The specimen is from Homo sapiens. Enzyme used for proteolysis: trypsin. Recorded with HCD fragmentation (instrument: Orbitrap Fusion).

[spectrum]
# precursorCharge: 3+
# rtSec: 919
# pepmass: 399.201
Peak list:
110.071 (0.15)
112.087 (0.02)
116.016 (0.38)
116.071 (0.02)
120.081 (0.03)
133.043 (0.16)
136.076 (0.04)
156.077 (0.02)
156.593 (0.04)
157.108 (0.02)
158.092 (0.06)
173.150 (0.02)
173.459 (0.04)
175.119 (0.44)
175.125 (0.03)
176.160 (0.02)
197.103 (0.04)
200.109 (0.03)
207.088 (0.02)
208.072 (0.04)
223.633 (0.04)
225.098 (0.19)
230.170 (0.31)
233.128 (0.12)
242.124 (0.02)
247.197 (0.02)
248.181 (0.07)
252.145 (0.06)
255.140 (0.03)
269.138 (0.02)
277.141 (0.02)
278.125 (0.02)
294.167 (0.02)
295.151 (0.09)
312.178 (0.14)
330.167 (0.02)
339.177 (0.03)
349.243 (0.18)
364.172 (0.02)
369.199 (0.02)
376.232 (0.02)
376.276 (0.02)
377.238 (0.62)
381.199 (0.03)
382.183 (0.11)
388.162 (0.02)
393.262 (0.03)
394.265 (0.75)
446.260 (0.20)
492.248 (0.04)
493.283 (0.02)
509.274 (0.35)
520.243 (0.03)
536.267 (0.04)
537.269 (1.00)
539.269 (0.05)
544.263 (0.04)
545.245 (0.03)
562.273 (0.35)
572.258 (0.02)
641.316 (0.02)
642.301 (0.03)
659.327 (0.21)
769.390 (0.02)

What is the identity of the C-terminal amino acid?
Residue: arginine (R).

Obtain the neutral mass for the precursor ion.
Neutral mass: 1194.581 Da; formula: (m/z − 1.00728) × 3.

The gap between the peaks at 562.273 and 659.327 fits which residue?
The gap comes to 97.054. The residue that fits is proline (P), residue mass 97.053.

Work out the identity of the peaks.
y1	175.119
y2	312.178
y2 2+	156.593
y3 2+	200.109
y4	562.273
y5	659.327
y5 2+	330.167
b1	377.238
b2	537.269
y1-H2O	157.108
y1-NH3	158.092
y2-H2O	294.167
y2-NH3	295.151
y3-H2O	381.199
y3-NH3	382.183
y4-H2O	544.263
y4-NH3	545.245
y5-H2O	641.316
y5-NH3	642.301
a1	349.243
a2	509.274
SH-CO internal	197.103
SH-H2O internal	207.088
SH internal	225.098
YSH internal	388.162
immonium H	110.071
immonium R-NH3	112.087
immonium F	120.081
immonium C(cam)	133.043
immonium Y	136.076
tag ion	230.170

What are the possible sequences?
(tmt)-FC(cam)PYSHR
P(correct): 0.99